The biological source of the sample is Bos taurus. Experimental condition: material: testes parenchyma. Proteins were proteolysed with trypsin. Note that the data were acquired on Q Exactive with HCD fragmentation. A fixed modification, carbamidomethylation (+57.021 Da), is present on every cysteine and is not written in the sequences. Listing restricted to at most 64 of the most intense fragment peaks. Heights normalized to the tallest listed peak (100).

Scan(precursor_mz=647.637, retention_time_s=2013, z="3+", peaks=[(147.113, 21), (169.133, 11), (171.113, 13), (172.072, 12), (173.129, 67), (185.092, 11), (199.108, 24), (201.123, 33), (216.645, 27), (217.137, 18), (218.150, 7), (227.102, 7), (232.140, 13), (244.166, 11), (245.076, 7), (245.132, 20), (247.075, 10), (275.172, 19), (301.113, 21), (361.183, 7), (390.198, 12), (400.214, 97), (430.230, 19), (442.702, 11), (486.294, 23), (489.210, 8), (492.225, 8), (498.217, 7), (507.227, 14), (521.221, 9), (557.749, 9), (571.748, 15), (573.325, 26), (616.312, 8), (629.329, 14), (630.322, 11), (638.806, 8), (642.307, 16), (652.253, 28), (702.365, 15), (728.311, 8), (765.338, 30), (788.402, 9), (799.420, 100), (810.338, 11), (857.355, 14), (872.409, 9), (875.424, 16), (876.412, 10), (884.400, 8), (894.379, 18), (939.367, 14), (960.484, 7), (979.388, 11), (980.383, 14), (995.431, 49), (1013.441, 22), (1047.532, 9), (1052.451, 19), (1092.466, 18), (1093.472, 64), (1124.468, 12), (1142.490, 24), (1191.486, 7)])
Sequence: TPSPKEEDEEPESPLEK - 0.99
PTMs: none
Formula: C82H129N19O35
Theoretical neutral mass: 1939.8898 Da
Share of listed intensity explained: 42%
Observed mass: 1939.889 Da
Order not shown by the fragments: T1-P2, S3-D8, P14-E16
What each peak is: 147.113 -> y1 | 486.294 -> y4 | 573.325 -> y5 | 702.365 -> y6 | 799.420 -> y7 | 400.214 -> y7^2+ | 199.108 -> b2 | 884.400 -> b8 | 442.702 -> b8^2+ | 1013.441 -> b9 | 507.227 -> b9^2+ | 1142.490 -> b10 | 571.748 -> b10^2+ | 728.311 -> b13^2+ | 995.431 -> b9-H2O | 498.217 -> b9-H2O^2+ | 1124.468 -> b10-H2O | 171.113 -> a2 | 185.092 -> internal PS | 227.102 -> internal EP | 245.076 -> internal ED
Probably mixed in: NGETELCMEGR, 2+, precursor 648.27. Ions: 172.072 -> b2 | 232.140 -> y2 | 301.113 -> b3 | 361.183 -> y3 | 492.225 -> y4 | 652.253 -> y5 | 765.338 -> y6 | 894.379 -> y7